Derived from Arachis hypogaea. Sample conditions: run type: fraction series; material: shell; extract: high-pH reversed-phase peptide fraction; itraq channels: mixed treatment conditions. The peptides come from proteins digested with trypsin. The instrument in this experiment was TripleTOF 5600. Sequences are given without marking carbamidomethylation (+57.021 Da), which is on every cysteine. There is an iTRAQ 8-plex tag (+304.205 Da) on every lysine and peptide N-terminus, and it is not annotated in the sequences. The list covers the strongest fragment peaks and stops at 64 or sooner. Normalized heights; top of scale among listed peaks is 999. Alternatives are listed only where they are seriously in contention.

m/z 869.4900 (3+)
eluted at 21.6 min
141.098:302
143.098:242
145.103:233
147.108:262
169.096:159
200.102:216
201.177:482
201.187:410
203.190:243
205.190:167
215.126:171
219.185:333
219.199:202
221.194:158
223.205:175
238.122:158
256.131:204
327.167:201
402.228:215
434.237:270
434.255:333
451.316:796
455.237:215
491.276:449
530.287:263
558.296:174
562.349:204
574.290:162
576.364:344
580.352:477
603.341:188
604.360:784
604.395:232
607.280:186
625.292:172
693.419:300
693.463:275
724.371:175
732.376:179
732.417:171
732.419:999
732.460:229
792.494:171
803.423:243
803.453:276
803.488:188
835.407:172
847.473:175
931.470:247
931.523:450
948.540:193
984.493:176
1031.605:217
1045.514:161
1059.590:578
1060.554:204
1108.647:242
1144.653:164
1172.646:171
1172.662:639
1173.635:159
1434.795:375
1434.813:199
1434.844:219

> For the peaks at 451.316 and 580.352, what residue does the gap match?
The gap amounts to 129.036; the matching residue is glutamate (E) at residue mass 129.043.

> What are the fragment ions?
451.316 (y(1)), 580.352 (y(2)), 1108.647 (y(7)), 1434.813 (y(11)), 434.255 (b(1)), 491.276 (b(2)), 604.360 (b(3)), 732.419 (b(4)), 803.453 (b(5)), 931.523 (b(6)), 1059.590 (b(7)), 1172.662 (b(8)), 562.349 (y(2)-H2O), 576.364 (a(3)), 256.131 (internal PAS), 327.167 (internal PASA)

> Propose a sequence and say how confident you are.
EGLQAQQIPASAQSTVLEK
ID confidence: almost certain, 99%

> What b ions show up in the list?
b1, b2, b3, b4, b5, b6, b7 and b8.